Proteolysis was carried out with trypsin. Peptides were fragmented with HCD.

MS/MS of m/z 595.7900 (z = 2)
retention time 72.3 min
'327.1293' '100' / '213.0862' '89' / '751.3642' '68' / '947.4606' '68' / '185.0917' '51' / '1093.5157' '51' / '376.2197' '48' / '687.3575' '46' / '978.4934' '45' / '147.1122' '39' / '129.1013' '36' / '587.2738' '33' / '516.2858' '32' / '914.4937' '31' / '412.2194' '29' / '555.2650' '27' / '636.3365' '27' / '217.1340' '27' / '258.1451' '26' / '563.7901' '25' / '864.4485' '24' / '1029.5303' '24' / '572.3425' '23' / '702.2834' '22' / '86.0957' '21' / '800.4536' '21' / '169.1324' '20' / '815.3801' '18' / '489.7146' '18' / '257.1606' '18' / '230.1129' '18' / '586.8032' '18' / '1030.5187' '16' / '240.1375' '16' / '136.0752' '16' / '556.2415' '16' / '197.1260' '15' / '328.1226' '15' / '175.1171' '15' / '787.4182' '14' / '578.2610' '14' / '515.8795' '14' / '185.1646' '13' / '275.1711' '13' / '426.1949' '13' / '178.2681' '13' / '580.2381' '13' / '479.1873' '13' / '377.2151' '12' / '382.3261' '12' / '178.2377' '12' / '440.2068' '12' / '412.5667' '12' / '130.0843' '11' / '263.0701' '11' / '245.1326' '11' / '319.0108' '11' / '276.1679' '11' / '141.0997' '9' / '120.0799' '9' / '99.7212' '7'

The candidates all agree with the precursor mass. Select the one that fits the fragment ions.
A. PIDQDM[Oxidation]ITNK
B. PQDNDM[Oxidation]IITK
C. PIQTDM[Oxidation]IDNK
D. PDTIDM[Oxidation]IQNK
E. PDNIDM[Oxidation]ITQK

The peptide is PDNIDM[Oxidation]ITQK (E).

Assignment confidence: 0.99
Assignments: imm(L/I) at 86.0957 | y1-H2O at 129.1013 | y1-NH3 at 130.0843 | y1 at 147.1122 | a2 at 185.0917 | b2 at 213.0862 | int. TQ at 230.1129 | y2-H2O at 257.1606 | y2-NH3 at 258.1451 | int. DM[Oxidation] at 263.0701 | y2 at 275.1711 | b3 at 327.1293 | y3 at 376.2197 | prec-CH4SO²⁺ at 563.7901 | y5-CH4SO at 572.3425 | prec-NH3²⁺ at 587.2738 | y5 at 636.3365 | b6 at 702.2834 | y6 at 751.3642 | y7-CH4SO at 800.4536 | y7 at 864.4485 | y8-CH4SO at 914.4937 | y8 at 978.4934 | y9 at 1093.5157